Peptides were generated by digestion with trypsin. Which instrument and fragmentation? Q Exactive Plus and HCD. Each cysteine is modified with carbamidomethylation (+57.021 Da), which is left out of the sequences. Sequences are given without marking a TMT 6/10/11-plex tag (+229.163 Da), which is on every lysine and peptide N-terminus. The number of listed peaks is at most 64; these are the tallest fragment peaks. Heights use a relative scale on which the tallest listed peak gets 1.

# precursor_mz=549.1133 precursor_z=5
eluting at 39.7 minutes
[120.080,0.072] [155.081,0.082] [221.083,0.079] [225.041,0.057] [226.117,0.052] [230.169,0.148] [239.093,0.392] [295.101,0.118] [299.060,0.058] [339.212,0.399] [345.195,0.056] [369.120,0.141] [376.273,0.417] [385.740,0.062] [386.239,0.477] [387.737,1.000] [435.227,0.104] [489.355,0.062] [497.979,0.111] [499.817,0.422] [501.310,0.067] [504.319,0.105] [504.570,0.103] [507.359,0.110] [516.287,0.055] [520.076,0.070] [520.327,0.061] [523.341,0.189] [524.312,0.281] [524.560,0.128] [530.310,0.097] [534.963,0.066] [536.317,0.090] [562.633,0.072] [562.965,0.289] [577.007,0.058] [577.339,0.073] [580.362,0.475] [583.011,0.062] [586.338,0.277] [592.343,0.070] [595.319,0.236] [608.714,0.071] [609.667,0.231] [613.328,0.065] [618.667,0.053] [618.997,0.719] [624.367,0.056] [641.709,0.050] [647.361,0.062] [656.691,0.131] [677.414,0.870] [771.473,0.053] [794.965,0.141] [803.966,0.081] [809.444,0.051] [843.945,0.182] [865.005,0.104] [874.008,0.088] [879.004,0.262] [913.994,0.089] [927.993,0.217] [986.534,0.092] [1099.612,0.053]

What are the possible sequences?
DKS(ph)PERPPAIGPALPPGFK - 99%

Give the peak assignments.
y5²⁺ = 387.737; y4 = 677.414; b13³⁺ = 618.997; b3-H3PO4²⁺ = 386.239; y3 = 580.362; y1 = 376.273; y4²⁺ = 339.212; b11³⁺ = 562.965; b13-H3PO4²⁺ = 879.004; b12³⁺ = 595.319; b13²⁺ = 927.993; y2 = 523.341; b11²⁺ = 843.945; tag ion = 230.169; b11-H3PO4²⁺ = 794.965; b14³⁺ = 656.691; b3²⁺ = 435.227; int GP = 155.081; b6-H3PO4²⁺ = 577.339; imm. F = 120.080; b1 = 345.195; b3-H3PO4 = 771.473; int GPA = 226.117

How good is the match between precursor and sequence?
Against the calculated m/z of 549.1130, the error is +0.6 ppm.

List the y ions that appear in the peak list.
y1, y2, y3, y4 and y5.

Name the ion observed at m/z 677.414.
m/z 677.414 is due to y4, that is, the last 4 residues (PGFK), charge 1+.

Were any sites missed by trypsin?
1: after K2.